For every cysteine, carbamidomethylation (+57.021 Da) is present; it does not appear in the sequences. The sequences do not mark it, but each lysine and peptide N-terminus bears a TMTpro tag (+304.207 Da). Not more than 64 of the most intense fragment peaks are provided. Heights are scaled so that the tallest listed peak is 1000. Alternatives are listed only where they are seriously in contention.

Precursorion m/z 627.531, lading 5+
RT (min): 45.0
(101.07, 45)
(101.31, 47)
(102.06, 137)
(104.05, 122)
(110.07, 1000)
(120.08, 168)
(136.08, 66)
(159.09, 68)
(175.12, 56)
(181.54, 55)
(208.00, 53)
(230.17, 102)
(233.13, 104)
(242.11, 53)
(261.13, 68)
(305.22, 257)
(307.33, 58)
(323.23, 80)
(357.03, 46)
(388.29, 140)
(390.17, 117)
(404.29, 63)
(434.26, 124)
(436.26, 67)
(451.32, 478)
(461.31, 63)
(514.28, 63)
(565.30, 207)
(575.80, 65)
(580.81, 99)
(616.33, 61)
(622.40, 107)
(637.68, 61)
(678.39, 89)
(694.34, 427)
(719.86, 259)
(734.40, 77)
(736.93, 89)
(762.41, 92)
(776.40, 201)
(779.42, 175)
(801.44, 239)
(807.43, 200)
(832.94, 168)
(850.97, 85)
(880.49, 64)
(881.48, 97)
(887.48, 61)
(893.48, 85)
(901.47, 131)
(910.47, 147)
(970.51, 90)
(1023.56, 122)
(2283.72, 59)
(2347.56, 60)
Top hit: EMITMLHYDLLHHPYEPSGNK (99%)
Modifications: only the fixed ones; Calculated mass: 3132.6022 Da; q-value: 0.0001; Precursor neutral mass: 3132.619 Da; Order taken from the database: Y8-D9, H13-S18, G19-N20
Peak identities:
| m/z | ion |
|---|---|
| 102.06 | imm. E |
| 104.05 | imm. M |
| 110.07 | imm. H |
| 136.08 | imm. Y |
| 233.13 | PY-CO internal |
| 242.11 | PSG internal |
| 261.13 | PY internal |
| 305.22 | intact tag |
| 390.17 | PYE internal |
| 434.26 | b1 |
| 451.32 | y1 |
| 565.30 | b2 |
| 580.81 | b7++ |
| 622.40 | y3 |
| 678.39 | b3 |
| 719.86 | b9++ |
| 776.40 | b10++ |
| 779.42 | b4 |
| 832.94 | b11++ |
| 901.47 | b12++ |
| 910.47 | b5 |
| 1023.56 | b6 |

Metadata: The sample was sourced from Mus musculus. Experimental condition: material: medial prefrontal cortex. enzyme=trypsin. For these measurements the instrument was Orbitrap Fusion Lumos.